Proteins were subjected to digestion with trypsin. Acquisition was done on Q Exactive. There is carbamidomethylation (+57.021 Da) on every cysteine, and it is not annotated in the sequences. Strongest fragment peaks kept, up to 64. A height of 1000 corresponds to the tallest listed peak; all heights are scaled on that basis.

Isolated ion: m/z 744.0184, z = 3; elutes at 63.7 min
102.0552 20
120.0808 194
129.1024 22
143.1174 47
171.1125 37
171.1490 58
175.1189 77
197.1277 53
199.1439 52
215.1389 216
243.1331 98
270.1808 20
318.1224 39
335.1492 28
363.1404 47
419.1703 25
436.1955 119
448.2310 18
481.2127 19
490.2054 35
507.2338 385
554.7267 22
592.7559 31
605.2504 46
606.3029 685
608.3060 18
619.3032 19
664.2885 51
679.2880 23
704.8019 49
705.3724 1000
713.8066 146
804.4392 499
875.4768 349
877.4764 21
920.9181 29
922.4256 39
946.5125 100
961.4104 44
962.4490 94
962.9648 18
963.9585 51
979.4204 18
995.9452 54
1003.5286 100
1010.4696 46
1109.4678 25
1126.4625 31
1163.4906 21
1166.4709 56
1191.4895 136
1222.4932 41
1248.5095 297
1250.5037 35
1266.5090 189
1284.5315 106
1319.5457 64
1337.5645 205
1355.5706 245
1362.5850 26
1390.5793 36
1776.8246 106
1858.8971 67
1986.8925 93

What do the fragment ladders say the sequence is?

In neutral form, the 3+ precursor at m/z 744.0184 has a mass of 2229.033 Da.

Take water plus a proton (19.018) as the start and read the y series from the C-terminus:
y1 175.1189: +156.1011 = R
y2 335.1492: +160.0303 = C(+57.02)
y3 436.1955: +101.0463 = T
y4 507.2338: +71.0383 = A
y5 606.3029: +99.0691 = V
y6 705.3724: +99.0695 = V
y7 804.4392: +99.0668 = V
y8 875.4768: +71.0376 = A
y9 946.5125: +71.0357 = A
y10 1003.5286: +57.0161 = G
Gap between the last y ion and the whole peptide (MH+): 1226.51 = a gap that this step does not resolve

b ions: N-terminus first, starting mass one proton (1.007):
b2 243.1331: +242.1258 = a mass that would fit E + L/I, or K + N
b(n) 979.4204: +736.2873 = a gap that this step does not resolve
b(n) 1126.4625: +147.0421 = M(+15.99)
b(n) 1284.5315: +158.0690 = a mass that would fit A + S, or G + T
b(n) 1355.5706: +71.0391 = A

From b 1126.4625, y 1003.5286 and the neutral mass: 101.06 = T

Sequence with mass gaps: [242.1258][736.2873]M[+15.9949]TGAAVVVATCR.

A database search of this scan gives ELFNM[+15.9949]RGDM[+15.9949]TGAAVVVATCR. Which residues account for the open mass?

- EL: calculated 242.127, observed 242.1258
- FNM[+15.9949]RGD: calculated 736.296, observed 736.2873
Peptide mass: 2229.034 Da (calculated).

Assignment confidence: almost certain
Fragment assignments:
175.1189 y1
335.1492 y2
436.1955 y3
507.2338 y4
606.3029 y5
705.3724 y6
804.4392 y7
875.4768 y8
946.5125 y9
1003.5286 y10
920.9181 y17(2+)
243.1331 b2
979.4204 b8
1126.4625 b9
1284.5315 b11
1355.5706 b12
713.8066 b13(2+)
318.1224 y2-NH3
419.1703 y3-NH3
490.2054 y4-NH3
961.4104 b8-H2O
481.2127 b8-H2O(2+)
554.7267 b9-H2O(2+)
605.2504 b10-H2O(2+)
1337.5645 b12-H2O
704.8019 b13-H2O(2+)
1776.8246 b17-H2O
102.0552 a1
215.1389 a2
143.1174 internal AV-CO
171.1125 internal AV
171.1490 internal VV-CO
199.1439 internal VV
270.1808 internal AVV
120.0808 imm(F)